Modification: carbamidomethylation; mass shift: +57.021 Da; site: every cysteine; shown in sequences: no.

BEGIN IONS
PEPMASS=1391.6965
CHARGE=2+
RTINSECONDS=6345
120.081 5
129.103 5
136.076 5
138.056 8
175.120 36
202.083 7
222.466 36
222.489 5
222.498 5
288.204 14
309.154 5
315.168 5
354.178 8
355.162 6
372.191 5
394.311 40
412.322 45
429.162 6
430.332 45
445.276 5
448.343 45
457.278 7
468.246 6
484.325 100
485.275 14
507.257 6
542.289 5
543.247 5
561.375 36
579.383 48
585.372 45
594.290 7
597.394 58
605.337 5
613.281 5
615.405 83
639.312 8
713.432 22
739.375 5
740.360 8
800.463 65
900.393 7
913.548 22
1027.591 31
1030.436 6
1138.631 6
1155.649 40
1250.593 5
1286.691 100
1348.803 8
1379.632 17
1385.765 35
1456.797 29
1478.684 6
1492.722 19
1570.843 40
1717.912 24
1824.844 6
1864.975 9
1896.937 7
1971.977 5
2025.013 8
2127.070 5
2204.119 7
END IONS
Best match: GLSNLGNTCFFNAVMQNLSQTPVLR picked at isotope +1 (0.90)
Elemental formula: C120H193N35O37S2 | Explained intensity: 55% | Protein match: Ubiquitin carboxyl-terminal hydrolase 16 (USP16, Q9Y5T5) | Organism: Homo sapiens | Observed mass: 2781.378 Da (M+1 peak)
Annotation: y11 (1286.691); y4 (484.325); y7 (800.463); y5 (585.372); y10 (1155.649); y14 (1570.843); y1 (175.120); y12 (1385.765); y9 (1027.591); y13 (1456.797); y15 (1717.912); y6 (713.432); y8 (913.548); y2 (288.204); b5 (485.275); y16 (1864.975); b8-NH3 (740.360); b7-NH3 (639.312); b4-H2O (354.178); y17 (2025.013); a5 (457.278); int. SN (202.083); b9-NH3 (900.393); b14-NH3 (1478.684); b5-NH3 (468.246); b4-NH3 (355.162); y10-NH3 (1138.631); int. LSN (315.168); b8-H2O (739.375); b4 (372.191); b6 (542.289); imm. F (120.081)

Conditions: Organism of origin: Homo sapiens. Sample details: material: kidney tissue; method: LC-MS/MS, Q Exactive HF. Proteolytic enzyme: trypsin. The data were collected using HCD fragmentation.